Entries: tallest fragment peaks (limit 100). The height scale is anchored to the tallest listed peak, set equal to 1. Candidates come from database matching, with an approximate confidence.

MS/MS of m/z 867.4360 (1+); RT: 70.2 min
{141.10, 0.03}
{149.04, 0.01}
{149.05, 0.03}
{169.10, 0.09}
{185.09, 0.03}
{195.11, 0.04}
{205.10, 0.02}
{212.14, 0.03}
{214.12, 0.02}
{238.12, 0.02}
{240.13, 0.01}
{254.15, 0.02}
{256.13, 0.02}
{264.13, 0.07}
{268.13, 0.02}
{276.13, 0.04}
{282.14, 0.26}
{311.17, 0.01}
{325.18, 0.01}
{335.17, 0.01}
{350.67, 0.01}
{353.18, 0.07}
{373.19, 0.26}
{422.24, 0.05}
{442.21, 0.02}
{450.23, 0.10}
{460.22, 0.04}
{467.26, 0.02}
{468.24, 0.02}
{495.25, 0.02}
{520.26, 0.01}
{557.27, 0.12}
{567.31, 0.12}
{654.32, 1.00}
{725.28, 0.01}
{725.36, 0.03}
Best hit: AAAPPSPAW
Estimated confidence: near certain
Modifications: none; Elemental formula: C41H58N10O11; Monoisotopic mass: 866.4287 Da; Explained intensity: 87%; Cleavages seen: 7 of 8; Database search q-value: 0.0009; Protein match: Krueppel-like factor 13 (KLF13, Q9Y2Y9); Residues: 114-122; Taxon: Homo sapiens; Measured neutral mass: 866.429 Da; Order not shown by the fragments: none
Marked peaks: 141.10 internal AP-CO, 169.10 internal AP, 185.09 internal PS, 195.11 internal PP, 205.10 y1, 214.12 b3, 238.12 internal SPA-H2O, 240.13 internal AAP, 256.13 internal SPA, 264.13 internal PPS-H2O, 276.13 y2, 282.14 internal PPS, 311.17 b4, 353.18 internal APPS, 373.19 y3, 442.21 y4-H2O, 450.23 internal PPSPA, 460.22 y4, 467.26 a6, 495.25 b6, 557.27 y5, 654.32 y6, 725.36 y7

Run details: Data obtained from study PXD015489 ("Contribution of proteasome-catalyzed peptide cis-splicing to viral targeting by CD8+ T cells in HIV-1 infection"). The sample derives from Homo sapiens. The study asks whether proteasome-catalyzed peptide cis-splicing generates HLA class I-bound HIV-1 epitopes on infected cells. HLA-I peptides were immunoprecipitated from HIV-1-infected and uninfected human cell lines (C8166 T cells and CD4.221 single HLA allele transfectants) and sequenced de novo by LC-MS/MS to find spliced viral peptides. Experimental condition: strain: CD4.221 HLA-C*03:03 transfectant; material: B cell line cells; treatment: HIV-1 NL4-3 infection; extract: HLA class I-bound peptides (W6/32 immunoprecipitation). The samples were not digested with a protease. Run on Orbitrap Fusion Lumos.